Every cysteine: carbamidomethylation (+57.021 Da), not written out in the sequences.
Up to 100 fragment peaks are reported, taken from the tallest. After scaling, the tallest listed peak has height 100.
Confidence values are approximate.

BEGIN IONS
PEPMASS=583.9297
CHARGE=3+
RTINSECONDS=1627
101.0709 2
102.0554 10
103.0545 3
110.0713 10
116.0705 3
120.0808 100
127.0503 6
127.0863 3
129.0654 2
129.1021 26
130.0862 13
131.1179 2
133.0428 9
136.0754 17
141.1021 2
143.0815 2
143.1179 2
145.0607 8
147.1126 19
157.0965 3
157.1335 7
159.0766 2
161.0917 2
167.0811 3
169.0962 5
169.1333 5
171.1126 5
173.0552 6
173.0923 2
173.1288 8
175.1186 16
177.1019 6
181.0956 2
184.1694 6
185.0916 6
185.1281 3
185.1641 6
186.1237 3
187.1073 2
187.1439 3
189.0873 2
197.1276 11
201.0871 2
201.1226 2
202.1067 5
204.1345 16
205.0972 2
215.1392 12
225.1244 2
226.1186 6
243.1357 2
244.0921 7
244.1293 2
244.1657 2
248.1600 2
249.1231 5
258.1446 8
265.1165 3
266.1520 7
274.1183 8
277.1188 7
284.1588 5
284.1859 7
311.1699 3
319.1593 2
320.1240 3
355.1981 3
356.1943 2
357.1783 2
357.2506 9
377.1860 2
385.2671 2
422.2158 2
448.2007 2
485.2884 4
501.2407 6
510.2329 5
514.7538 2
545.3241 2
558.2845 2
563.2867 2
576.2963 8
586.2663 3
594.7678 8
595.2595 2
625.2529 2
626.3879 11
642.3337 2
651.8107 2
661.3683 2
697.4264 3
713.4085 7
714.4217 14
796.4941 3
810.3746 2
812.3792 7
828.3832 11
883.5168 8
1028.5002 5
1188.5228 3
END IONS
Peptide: DGFEICTVDHKEDGK [99%]
PTMs: only the fixed ones; Elemental formula: C73H112N20O28S; Mass error: -0.2 ppm; Intensity explained: 45%; From protein: Calcineurin-like phosphoesterase domain-containing protein (PHATRDRAFT_48680, B7G833); Position in protein: 325-339; Protein's organism: Phaeodactylum tricornutum; Precursor neutral mass: 1748.767 Da; Order not fixed by the main ion series: D1-G2, E4-I5, T7-V8
Annotated peaks:
102.0554	imm(E)
110.0713	imm(H)
120.0808	imm(F)
129.1021	y1-H2O
130.0862	y1-NH3
133.0428	imm(C(cam))
145.0607	a2
147.1126	y1
173.0552	b2
186.1237	y2-H2O
187.1073	y2-NH3
204.1345	y2
319.1593	y3
320.1240	b3
357.1783	y6++
448.2007	y4
510.2329	DHKE internal
514.7538	y9++
558.2845	y5-H2O
576.2963	y5
594.7678	y10++
810.3746	y7-H2O
828.3832	y7
1028.5002	y9
1188.5228	y10

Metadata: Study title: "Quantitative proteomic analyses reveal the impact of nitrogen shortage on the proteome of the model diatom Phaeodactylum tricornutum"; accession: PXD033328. Sample source (organism): Phaeodactylum tricornutum. The study provides a reference proteome of the model diatom Phaeodactylum tricornutum under nitrogen shortage. Cells were grown for 7 days in triplicate flasks in nitrogen-rich (10N10P) or nitrate-free (00N10P) artificial seawater medium, and proteomes were compared by label-free quantitative proteomics. The sample: strain: Pt1 CCMP2561; material: cells; time: 7 days. The proteins were cleaved with trypsin. Mass spectrometer: Q Exactive HF. Fragmentation method: HCD.